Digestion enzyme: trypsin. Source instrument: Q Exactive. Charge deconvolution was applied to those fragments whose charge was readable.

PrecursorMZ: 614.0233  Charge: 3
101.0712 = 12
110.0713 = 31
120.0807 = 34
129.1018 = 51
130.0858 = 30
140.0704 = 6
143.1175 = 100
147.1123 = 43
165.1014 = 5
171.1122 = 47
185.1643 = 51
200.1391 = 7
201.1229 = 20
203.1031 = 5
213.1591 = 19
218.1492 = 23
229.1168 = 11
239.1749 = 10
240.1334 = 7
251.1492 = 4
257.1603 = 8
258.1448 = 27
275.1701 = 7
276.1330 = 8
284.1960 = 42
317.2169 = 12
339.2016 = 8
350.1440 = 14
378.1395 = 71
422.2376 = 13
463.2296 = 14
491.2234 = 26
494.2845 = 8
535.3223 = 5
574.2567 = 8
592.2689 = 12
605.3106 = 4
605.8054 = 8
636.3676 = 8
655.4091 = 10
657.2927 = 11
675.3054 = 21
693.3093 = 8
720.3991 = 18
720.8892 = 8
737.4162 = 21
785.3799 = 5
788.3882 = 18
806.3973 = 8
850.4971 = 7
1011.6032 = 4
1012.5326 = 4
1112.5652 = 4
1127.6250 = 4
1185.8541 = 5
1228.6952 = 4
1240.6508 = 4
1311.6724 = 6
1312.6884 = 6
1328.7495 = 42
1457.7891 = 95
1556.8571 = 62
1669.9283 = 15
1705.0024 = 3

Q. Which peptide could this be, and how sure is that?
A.
1. GILVETTDTVRPLQVAK - very high

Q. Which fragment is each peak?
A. Q immonium at 101.0712, y1-H2O at 129.1018, y1-NH3 at 130.0858, a2 at 143.1175, y1 at 147.1123, b2 at 171.1122, internal LV-CO at 185.1643, y2-H2O at 200.1391, y2-NH3 at 201.1229, internal TT at 203.1031, internal LV at 213.1591, y2 at 218.1492, internal VE at 229.1168, b3 at 284.1960, y3 at 317.2169, internal PLQ at 339.2016, y6 at 655.4091, y13-H2O++ at 720.3991, y13-NH3++ at 720.8892, y12 at 1328.7495, y13 at 1457.7891, y14 at 1556.8571, y15 at 1669.9283

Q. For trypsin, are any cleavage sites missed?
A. None.

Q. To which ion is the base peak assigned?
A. m/z 143.1175 is assigned as a2, that is, the first 2 residues (GI), charge 1+, minus CO.

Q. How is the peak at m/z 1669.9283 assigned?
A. m/z 1669.9283 is y15: the last 15 residues (LVETTDTVRPLQVAK), charge 1+.

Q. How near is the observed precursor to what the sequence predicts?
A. We calculate m/z 614.0228, so the error is +0.8 ppm.